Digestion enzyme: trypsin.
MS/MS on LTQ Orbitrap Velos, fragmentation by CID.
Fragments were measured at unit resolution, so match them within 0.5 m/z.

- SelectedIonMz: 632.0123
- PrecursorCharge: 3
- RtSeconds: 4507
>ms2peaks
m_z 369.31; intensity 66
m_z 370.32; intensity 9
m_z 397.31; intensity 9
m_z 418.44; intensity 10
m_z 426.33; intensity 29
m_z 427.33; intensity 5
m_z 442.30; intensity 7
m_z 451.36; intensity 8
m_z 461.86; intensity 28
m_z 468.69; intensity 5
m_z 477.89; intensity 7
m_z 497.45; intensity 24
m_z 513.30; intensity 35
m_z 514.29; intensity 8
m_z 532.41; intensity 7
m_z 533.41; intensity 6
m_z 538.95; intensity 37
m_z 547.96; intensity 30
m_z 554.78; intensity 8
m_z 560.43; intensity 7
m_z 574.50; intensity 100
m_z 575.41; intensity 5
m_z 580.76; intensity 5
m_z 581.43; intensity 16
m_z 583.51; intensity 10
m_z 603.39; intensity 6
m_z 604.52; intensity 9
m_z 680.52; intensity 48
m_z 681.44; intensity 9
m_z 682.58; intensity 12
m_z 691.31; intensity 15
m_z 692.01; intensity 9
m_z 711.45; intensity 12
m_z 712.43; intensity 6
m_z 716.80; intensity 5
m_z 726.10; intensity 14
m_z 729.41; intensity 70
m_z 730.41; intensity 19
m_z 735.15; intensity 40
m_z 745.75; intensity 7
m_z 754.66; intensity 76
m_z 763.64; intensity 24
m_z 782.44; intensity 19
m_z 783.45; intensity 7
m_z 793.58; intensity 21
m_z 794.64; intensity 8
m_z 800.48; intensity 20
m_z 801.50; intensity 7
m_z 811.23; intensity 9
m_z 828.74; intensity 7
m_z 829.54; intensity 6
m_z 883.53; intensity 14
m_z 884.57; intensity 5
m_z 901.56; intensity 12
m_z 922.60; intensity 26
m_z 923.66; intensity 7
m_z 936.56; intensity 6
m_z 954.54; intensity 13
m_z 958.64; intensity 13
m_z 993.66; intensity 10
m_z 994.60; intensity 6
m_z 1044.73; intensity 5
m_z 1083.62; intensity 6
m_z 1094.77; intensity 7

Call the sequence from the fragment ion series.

Precursor m/z 632.0123 at 3+ works out to 1893.015 Da neutral mass.

y series read C-terminus first; origin at water plus a proton (19.018):
y ion 369.31: +350.29 = a gap of unknown composition
y ion 426.33: +57.02 = G
y ion 513.30: +86.97 = S
y ion 729.41: +216.11 = tentatively D + T, or E + S, order unknown
y ion 800.48: +71.07 = A
y ion 901.56: +101.08 = T
Going from the last y ion to the whole peptide (MH+): 992.46 = a gap of unknown composition

Starting from a proton (1.007), the b series reads from the N-terminus:
b1 418.44: +417.43 = L/I with the terminal +304.21
b2 581.43: +162.99 = Y
b3 680.52: +99.09 = V
b4 793.58: +113.06 = L/I
b5 922.60: +129.02 = E
b6 993.66: +71.06 = A
b7 1094.77: +101.11 = T

Putting the steps together: [iTRAQ8plex]-LYVLEATA<gap 216.11>SG<gap 350.29>. This is not a full sequence. L is written for L/I.

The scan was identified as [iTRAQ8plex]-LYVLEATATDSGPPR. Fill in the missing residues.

Gap 216.11 -> TD (216.075)
Gap 350.29 -> PPR (350.207)
The peptide's calculated mass is 1893.015 Da.

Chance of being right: 0.99
Identified fragments: y3+ 369.31, y3+ iso1 370.32, b1+ 418.44, y4+ 426.33, y4+ iso1 427.33, y9-H2O++ 442.30, y9++ 451.36, y10-H2O++ 477.89, y5+ 513.30, y5+ iso1 514.29, b7-H2O++ 538.95, b7++ 547.96, b8-H2O++ 574.50, b2+ 581.43, b8++ 583.51, b3+ 680.52, b3+ iso1 681.44, b10-H2O++ 682.58, b10++ 691.31, y7-H2O+ 711.45, b11-H2O++ 726.10, y7+ 729.41, y7+ iso1 730.41, b11++ 735.15, b12-H2O++ 754.66, b12++ 763.64, y8-H2O+ 782.44, b4+ 793.58, b4+ iso1 794.64, y8+ 800.48, y8+ iso1 801.50, y9-H2O+ 883.53, y9-H2O+ iso1 884.57, y9+ 901.56, b5+ 922.60, b5+ iso1 923.66, y10-H2O+ 954.54, b6+ 993.66, b6+ iso1 994.60, y11-H2O+ 1083.62, b7+ 1094.77